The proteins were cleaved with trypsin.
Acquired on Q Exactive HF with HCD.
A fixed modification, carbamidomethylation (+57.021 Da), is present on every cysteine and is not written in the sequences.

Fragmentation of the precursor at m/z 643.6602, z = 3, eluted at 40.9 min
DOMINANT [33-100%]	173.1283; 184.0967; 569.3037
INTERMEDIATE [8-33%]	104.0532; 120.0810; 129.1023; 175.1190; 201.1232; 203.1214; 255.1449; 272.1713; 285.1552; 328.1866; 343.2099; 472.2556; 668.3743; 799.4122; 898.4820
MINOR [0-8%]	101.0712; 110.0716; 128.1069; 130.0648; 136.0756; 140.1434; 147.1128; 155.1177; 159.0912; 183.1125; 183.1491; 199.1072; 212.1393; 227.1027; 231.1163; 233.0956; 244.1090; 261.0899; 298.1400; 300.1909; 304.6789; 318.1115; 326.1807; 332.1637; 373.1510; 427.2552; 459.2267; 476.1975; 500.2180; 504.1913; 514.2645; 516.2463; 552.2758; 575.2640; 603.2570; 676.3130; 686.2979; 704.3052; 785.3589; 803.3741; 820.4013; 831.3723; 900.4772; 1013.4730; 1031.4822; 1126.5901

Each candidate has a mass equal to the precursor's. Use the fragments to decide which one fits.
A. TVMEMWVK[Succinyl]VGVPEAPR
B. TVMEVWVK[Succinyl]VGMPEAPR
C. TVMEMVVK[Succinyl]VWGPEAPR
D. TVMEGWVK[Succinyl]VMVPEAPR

D, namely TVMEGWVK[Succinyl]VMVPEAPR.

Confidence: 0.99
Fragment annotation: 175.1190 is y_1 | 272.1713 is y_2 | 343.2099 is y_3 | 472.2556 is y_4 | 569.3037 is y_5 | 285.1552 is y_5²⁺ | 668.3743 is y_6 | 799.4122 is y_7 | 898.4820 is y_8 | 1126.5901 is y_9 | 201.1232 is b_2 | 332.1637 is b_3 | 704.3052 is b_6 | 803.3741 is b_7 | 1031.4822 is b_8 | 516.2463 is b_8²⁺ | 255.1449 is y_2-NH3 | 326.1807 is y_3-NH3 | 552.2758 is y_5-NH3 | 183.1125 is b_2-H2O | 500.2180 is b_5-H2O | 686.2979 is b_6-H2O | 785.3589 is b_7-H2O | 1013.4730 is b_8-H2O | 820.4013 is b_14-H2O²⁺ | 173.1283 is a_2 | 676.3130 is a_6 | 199.1072 is PE-CO internal | 203.1214 is VM-CO internal | 227.1027 is PE internal | 231.1163 is VM internal | 233.0956 is ME-CO internal | 244.1090 is GW internal | 261.0899 is ME internal | 298.1400 is PEA internal | 300.1909 is VK[Succinyl]-CO internal | 318.1115 is MEG internal | 328.1866 is VK[Succinyl] internal | 373.1510 is EGW internal | 427.2552 is VK[Succinyl]V internal | 459.2267 is K[Succinyl]VM internal | 504.1913 is MEGW internal | 514.2645 is WVK[Succinyl] internal | 104.0532 is imm(M) | 159.0912 is imm(W)